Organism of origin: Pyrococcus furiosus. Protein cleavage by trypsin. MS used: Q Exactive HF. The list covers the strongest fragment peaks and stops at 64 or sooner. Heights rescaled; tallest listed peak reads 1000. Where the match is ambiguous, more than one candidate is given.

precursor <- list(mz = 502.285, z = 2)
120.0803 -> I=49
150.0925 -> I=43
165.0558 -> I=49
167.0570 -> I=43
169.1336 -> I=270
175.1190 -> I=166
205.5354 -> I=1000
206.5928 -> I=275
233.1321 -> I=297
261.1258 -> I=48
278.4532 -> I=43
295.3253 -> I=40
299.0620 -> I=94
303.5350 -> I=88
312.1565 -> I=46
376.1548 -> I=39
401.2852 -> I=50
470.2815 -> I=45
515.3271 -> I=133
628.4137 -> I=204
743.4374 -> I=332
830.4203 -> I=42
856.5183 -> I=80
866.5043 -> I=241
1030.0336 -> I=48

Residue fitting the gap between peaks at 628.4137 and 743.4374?
Subtraction gives 115.0237, which matches the residue mass of aspartate (D) (115.0269).

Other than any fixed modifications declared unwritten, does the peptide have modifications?
Yes, the following: oxidation on M1.

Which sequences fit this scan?
M(ox)LDINLIR [almost certain, 99%]

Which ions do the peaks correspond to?
  175.12 y1
  233.13 a2
  261.13 b2
  312.16 b3-CH4SO
  376.15 b3
  401.29 y3
  470.28 precursor-CH4SO^2
  515.33 y4
  628.41 y5
  743.44 y6
  856.52 y7

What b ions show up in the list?
b2 and b3.

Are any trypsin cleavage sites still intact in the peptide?
No missed cleavages.

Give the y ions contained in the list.
y1, y3, y4, y5, y6 and y7.